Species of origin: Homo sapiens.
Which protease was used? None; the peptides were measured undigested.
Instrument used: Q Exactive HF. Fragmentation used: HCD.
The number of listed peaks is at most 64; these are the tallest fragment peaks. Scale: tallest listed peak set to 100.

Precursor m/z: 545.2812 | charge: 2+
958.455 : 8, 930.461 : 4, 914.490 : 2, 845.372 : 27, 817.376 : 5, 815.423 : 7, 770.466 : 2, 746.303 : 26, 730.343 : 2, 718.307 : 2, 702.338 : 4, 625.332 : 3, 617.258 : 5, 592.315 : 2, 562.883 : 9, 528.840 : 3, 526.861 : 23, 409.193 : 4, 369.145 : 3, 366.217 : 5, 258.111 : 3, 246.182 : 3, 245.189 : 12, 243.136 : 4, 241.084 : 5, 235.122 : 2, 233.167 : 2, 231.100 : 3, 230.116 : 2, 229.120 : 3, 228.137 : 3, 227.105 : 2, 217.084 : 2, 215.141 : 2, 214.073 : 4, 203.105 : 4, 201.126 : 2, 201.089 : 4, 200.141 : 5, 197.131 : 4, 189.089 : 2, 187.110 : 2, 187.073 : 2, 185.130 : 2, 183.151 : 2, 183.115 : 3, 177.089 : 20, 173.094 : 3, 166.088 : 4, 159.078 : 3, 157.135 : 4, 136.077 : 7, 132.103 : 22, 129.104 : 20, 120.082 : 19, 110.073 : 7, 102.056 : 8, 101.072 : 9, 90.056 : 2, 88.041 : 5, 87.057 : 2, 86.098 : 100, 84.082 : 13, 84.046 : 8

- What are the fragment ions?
  132.103 is y1+, 245.189 is y2+, 217.084 is b2+, 617.258 is b5+, 746.303 is b6+, 845.372 is b7+, 958.455 is b8+, 189.089 is a2+, 718.307 is a6+, 817.376 is a7+, 930.461 is a8+, 201.126 is internal-EV-CO, 229.120 is internal-EV, 84.046 is imm(E-H2O), 86.098 is imm(L/I), 88.041 is imm(D), 102.056 is imm(E)

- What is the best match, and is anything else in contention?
  SEREDEVLL (almost certain)

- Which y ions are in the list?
  y1 and y2.